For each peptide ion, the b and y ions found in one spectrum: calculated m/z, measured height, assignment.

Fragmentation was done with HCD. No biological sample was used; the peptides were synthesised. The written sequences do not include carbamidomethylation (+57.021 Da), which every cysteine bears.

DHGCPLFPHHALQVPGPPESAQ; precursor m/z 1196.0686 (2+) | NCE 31
* 218.114;0.02 y2
* 253.093;0.10 b2
* 310.115;0.05 b3
* 470.145;0.18 b4
* 531.241;0.09 y5
* 628.294;0.63 y6
* 635.283;0.02 b11^2
* 680.282;0.10 b6
* 685.315;0.08 y7
* 755.854;0.08 b13^2
* 782.368;1.00 y8
* 805.388;0.07 b14^2
* 827.350;0.21 b7
* 881.436;0.11 y9
* 882.425;0.07 b16^2
* 1061.462;0.06 b9
* 1087.516;0.02 b20^2
* 1123.034;0.03 b21^2
* 1193.616;0.02 y12
* 1198.521;0.07 b10
* 1269.558;0.06 b11
* 1330.675;0.04 y13
* 1382.642;0.05 b12
* 1510.701;0.18 b13
* 1564.787;0.07 y15
* 1609.769;0.27 b14
* 1711.855;0.02 y16
* 1763.844;0.04 b16
* 1921.992;0.02 y18

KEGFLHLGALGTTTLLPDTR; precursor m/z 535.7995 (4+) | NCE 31
* 175.119;0.02 y1
* 244.627;0.24 y4^2
* 258.145;0.01 b2
* 276.167;0.59 y2
* 301.169;0.04 y5^2
* 356.692;0.02 b6^2
* 391.194;0.06 y3
* 413.235;0.01 b7^2
* 441.745;0.01 b8^2
* 477.264;0.05 b9^2
* 488.246;1.00 y4
* 533.806;0.06 b10^2
* 562.317;0.09 b11^2
* 575.319;0.02 b5
* 601.330;0.25 y5
* 612.840;0.10 b12^2
* 656.026;0.02 b19^3
* 663.364;0.06 b13^2
* 712.378;0.03 b6
* 713.888;0.13 b14^2
* 714.414;0.19 y6
* 770.430;0.07 b15^2
* 815.462;0.04 y7
* 825.462;0.02 b7
* 826.972;0.01 b16^2
* 882.483;0.01 b8
* 916.510;0.01 y8
* 953.520;0.01 b9
* 1066.604;0.02 b10
* 1123.626;0.01 b11
* 1224.674;0.01 b12

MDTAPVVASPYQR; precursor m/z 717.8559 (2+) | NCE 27
* 175.119;0.07 y1
* 247.075;0.10 b2
* 348.122;0.23 b3
* 419.159;0.09 b4
* 466.241;0.01 y3
* 508.780;0.35 y9^2
* 516.212;0.02 b5
* 544.298;0.04 y10^2
* 563.294;0.12 y4
* 615.281;0.03 b6
* 650.326;0.22 y5
* 714.349;0.03 b7
* 721.363;0.34 y6
* 820.431;0.29 y7
* 872.418;0.01 b9
* 919.500;0.09 y8
* 1016.552;1.00 y9
* 1087.589;0.06 y10
* 1188.637;0.04 y11
* 1303.664;0.02 y12

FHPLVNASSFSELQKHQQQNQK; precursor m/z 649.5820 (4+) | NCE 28
* 147.113;0.05 y1
* 285.135;0.73 b2
* 354.695;0.06 b6^2
* 390.214;0.06 b7^2
* 433.730;0.03 b8^2
* 455.728;0.03 y7^2
* 477.246;0.03 b9^2
* 499.259;0.04 y12^3
* 517.273;0.02 y4
* 548.281;0.08 y13^3
* 577.292;0.07 y14^3
* 583.805;0.03 y9^2
* 594.340;0.05 b5
* 606.303;0.08 y15^3
* 640.347;0.20 y10^2
* 645.331;0.08 y5
* 667.996;0.04 y17^3
* 704.868;0.12 y11^2
* 708.383;0.12 b6
* 748.384;0.43 y12^2
* 771.065;1.00 y20^3
* 779.420;0.10 b7
* 821.918;0.23 y13^2
* 843.436;0.04 b15^2
* 865.434;0.38 y14^2
* 866.452;0.11 b8
* 908.950;0.24 y15^2
* 910.449;0.08 y7
* 944.469;0.13 y16^2
* 953.484;0.06 b9
* 1001.490;0.17 y17^2
* 1038.544;0.02 y8
* 1051.025;0.16 y18^2
* 1107.567;0.05 y19^2

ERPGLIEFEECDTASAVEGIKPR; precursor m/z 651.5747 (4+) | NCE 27
* 175.119;0.03 y1
* 272.172;0.13 y2
* 277.158;0.03 b5^2
* 285.690;0.02 y5^2
* 286.151;0.21 b2
* 333.700;0.06 b6^2
* 350.211;0.03 y6^2
* 398.222;0.24 b7^2
* 399.745;0.03 y7^2
* 400.267;0.14 y3
* 435.264;0.05 y8^2
* 440.225;0.02 b4
* 468.570;0.16 y13^3
* 471.756;0.21 b8^2
* 478.780;0.24 y9^2
* 511.584;0.05 y14^3
* 513.351;0.01 y4
* 514.298;0.32 y10^2
* 536.277;0.22 b9^2
* 553.309;0.52 b5
* 554.598;0.02 y15^3
* 564.822;0.43 y11^2
* 570.372;0.15 y5
* 600.798;0.09 b10^2
* 603.621;0.15 y16^3
* 622.336;0.69 y12^2
* 666.393;0.54 b6
* 699.415;0.17 y6
* 702.351;1.00 y13^2
* 738.327;0.01 b12^2
* 766.872;0.98 y14^2
* 773.383;0.05 y21^3
* 778.042;0.01 b21^3
* 788.851;0.01 b13^2
* 795.436;0.83 b7
* 798.483;0.09 y7
* 831.394;0.45 y15^2
* 904.928;0.36 y16^2
* 942.504;0.21 b8
* 956.552;0.10 y9
* 969.449;0.14 y17^2
* 1025.991;0.01 y18^2
* 1027.589;0.04 y10
* 1071.547;0.17 b9
* 1128.637;0.04 y11
* 1166.560;0.01 b21^2
* 1200.589;0.07 b10
* 1243.664;0.02 y12

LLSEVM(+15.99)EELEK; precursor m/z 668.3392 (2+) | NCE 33
* 147.113;0.12 y1
* 227.175;0.65 b2
* 276.155;0.10 y2
* 314.207;0.11 b3
* 389.239;0.17 y3
* 397.684;0.02 y6^2
* 443.250;0.04 b4
* 447.218;0.12 y7^2
* 511.739;0.01 y8^2
* 518.282;0.15 y4
* 542.318;0.01 b5
* 555.255;0.04 y9^2
* 611.797;0.03 y10^2
* 647.325;0.19 y5
* 689.354;0.01 b6
* 794.360;0.36 y6
* 818.396;0.01 b7
* 893.428;0.34 y7
* 947.439;0.01 b8
* 1022.471;0.16 y8
* 1109.503;1.00 y9
* 1222.587;0.09 y10

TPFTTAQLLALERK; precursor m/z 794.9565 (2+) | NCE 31
* 147.113;0.06 y1
* 199.108;0.47 b2
* 303.214;0.29 y2
* 346.176;0.55 b3
* 432.257;0.17 y3
* 447.224;0.40 b4
* 545.341;0.32 y4
* 548.271;0.10 b5
* 571.848;0.11 y10^2
* 616.378;0.64 y5
* 619.309;0.12 b6
* 622.372;0.20 y11^2
* 695.906;0.46 y12^2
* 721.904;0.13 b13^2
* 729.462;0.64 y6
* 744.433;0.83 y13^2
* 747.367;0.14 b7
* 842.546;0.58 y7
* 860.451;0.13 b8
* 970.604;0.75 y8
* 973.535;0.06 b9
* 1041.641;0.87 y9
* 1044.572;0.07 b10
* 1142.689;1.00 y10
* 1243.737;0.82 y11
* 1286.699;0.02 b12
* 1390.805;0.51 y12
* 1487.858;0.02 y13

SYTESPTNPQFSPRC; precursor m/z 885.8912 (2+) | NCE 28
* 179.048;0.02 y1
* 251.103;0.19 b2
* 335.150;0.03 y2
* 352.150;0.12 b3
* 432.202;0.29 y3
* 446.211;0.04 y7^2
* 481.193;0.05 b4
* 503.232;0.02 y8^2
* 519.234;0.43 y4
* 568.225;0.06 b5
* 602.282;0.16 y10^2
* 645.798;0.08 y11^2
* 665.278;0.02 b6
* 666.303;0.17 y5
* 794.361;0.06 y6
* 880.368;0.03 b8
* 891.414;1.00 y7
* 1005.457;0.16 y8
* 1106.505;0.09 y9
* 1203.557;0.81 y10
* 1252.548;0.02 b11
* 1290.590;0.32 y11
* 1419.632;0.09 y12
* 1520.680;0.06 y13

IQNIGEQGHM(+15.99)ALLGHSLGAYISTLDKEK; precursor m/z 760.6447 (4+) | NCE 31
* 147.113;0.11 y1
* 242.150;1.00 b2
* 276.155;0.09 y2
* 356.193;0.50 b3
* 367.208;0.03 y6^2
* 404.250;0.17 y3
* 410.724;0.05 y7^2
* 467.266;0.03 y8^2
* 469.277;0.09 b4
* 519.277;0.14 y4
* 568.283;0.02 b16^3
* 598.280;0.03 b11^2
* 632.361;0.07 y5
* 711.364;0.04 b13^2
* 712.885;0.07 y13^2
* 733.409;0.14 y6
* 734.053;0.03 y20^3
* 753.060;0.04 y21^3
* 781.415;0.06 y14^2
* 809.925;0.10 y15^2
* 820.441;0.39 y7
* 838.760;0.04 y23^3
* 851.920;0.09 b16^2
* 857.767;0.56 y24^3
* 866.467;0.09 y16^2
* 879.443;0.05 b25^3
* 895.462;0.25 y25^3
* 908.462;0.06 b17^2
* 922.141;0.06 b26^3
* 933.476;0.93 y26^3
* 958.528;0.08 y18^2
* 965.155;0.08 b27^3
* 972.491;0.10 b19^2
* 976.162;0.05 y27^3
* 977.480;0.04 b9
* 1032.046;0.06 y19^2
* 1054.023;0.06 b20^2
* 1096.589;0.11 y9
* 1129.086;0.05 y21^2
* 1167.626;0.08 y10
* 1224.647;0.23 y11
* 1286.147;0.07 y24^2
* 1337.731;0.07 y12
* 1424.763;0.11 y13

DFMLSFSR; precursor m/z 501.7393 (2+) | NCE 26
* 262.151;0.13 y2
* 263.103;0.83 b2
* 370.692;0.17 y6^2
* 394.143;0.23 b3
* 409.219;0.14 y3
* 496.251;0.90 y4
* 609.336;1.00 y5
* 740.376;0.84 y6

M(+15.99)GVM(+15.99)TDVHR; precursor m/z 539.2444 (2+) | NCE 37
* 175.119;0.73 y1
* 205.064;0.76 b2
* 304.133;0.78 b3
* 312.178;0.41 y2
* 314.164;0.02 y5^2
* 387.682;0.20 y6^2
* 411.246;0.88 y3
* 437.216;0.11 y7^2
* 451.168;0.06 b4
* 465.727;0.10 y8^2
* 526.273;0.51 y4
* 627.321;1.00 y5
* 766.311;0.02 b7
* 774.356;0.80 y6
* 873.425;0.12 y7
* 930.446;0.17 y8

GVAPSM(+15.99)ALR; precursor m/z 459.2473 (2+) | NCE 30
* 157.097;0.38 b2
* 175.119;0.04 y1
* 228.134;0.10 b3
* 288.203;0.02 y2
* 297.157;0.02 y5^2
* 345.684;1.00 y6^2
* 359.240;0.04 y3
* 381.202;0.31 y7^2
* 506.276;0.05 y4
* 593.308;0.22 y5
* 690.360;0.55 y6
* 761.397;0.19 y7